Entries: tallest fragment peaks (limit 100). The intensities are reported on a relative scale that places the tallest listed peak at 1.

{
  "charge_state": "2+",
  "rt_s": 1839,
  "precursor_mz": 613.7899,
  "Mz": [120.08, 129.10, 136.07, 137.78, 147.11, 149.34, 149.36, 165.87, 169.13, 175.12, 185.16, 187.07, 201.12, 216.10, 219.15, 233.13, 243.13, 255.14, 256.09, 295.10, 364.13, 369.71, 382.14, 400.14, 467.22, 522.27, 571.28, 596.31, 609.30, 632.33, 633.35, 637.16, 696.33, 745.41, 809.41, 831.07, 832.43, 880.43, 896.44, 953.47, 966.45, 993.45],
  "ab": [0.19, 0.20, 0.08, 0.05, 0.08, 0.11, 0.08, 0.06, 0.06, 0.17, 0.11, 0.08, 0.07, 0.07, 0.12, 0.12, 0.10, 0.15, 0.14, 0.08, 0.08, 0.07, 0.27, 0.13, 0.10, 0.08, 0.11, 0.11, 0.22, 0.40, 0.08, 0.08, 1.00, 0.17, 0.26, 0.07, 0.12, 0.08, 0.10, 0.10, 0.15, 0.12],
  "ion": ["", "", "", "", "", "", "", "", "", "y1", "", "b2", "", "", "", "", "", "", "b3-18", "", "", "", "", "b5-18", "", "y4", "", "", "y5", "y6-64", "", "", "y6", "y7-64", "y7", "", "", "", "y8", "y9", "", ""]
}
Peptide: EGSGSISSSM[Oxidation]LR
Confidence: secure
PTMs: oxidation on M10 | Elemental formula: C47H83N15O21S | Explained intensity: 48% | Neutral mass: 1225.565 Da | Order taken from the database: E1-G2, S9-L11

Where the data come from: Peptides were produced with trypsin as the protease. Instrument | Orbitrap Fusion Lumos.